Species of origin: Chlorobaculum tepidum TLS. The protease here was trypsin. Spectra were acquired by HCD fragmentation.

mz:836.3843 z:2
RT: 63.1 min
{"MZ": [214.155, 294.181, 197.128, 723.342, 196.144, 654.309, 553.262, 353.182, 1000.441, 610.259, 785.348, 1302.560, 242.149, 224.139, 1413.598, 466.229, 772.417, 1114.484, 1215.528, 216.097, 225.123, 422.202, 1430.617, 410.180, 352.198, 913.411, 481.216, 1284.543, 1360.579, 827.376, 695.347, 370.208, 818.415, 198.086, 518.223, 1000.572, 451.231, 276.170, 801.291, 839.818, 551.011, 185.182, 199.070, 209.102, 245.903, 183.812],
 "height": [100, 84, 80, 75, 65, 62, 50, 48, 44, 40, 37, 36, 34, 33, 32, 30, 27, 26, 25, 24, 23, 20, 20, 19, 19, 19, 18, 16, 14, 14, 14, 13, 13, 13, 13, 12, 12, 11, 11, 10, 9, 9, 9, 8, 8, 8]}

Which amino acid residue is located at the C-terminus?
The residue is lysine (K).

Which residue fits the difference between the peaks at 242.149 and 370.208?
The observed gap, 128.059, agrees with the residue mass of glutamine (Q), 128.059.

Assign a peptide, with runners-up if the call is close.
* QIQSTNSQMTSGDFK, 99%

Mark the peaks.
m/z 214.155: a2
m/z 294.181: y2
m/z 654.309: y6
m/z 553.262: y5
m/z 353.182: b3-NH3
m/z 1000.441: y9
m/z 785.348: y7
m/z 1302.560: y12
m/z 242.149: b2
m/z 224.139: b2-H2O
m/z 1413.598: y13-NH3
m/z 466.229: y4
m/z 1114.484: y10
m/z 1215.528: y11
m/z 216.097: QS internal
m/z 225.123: b2-NH3
m/z 1430.617: y13
m/z 352.198: b3-H2O
m/z 913.411: y8
m/z 1284.543: y12-H2O
m/z 1360.579: b13-H2O
m/z 827.376: parent-H2O^2
m/z 370.208: b3
m/z 198.086: QS-H2O internal
m/z 276.170: y2-H2O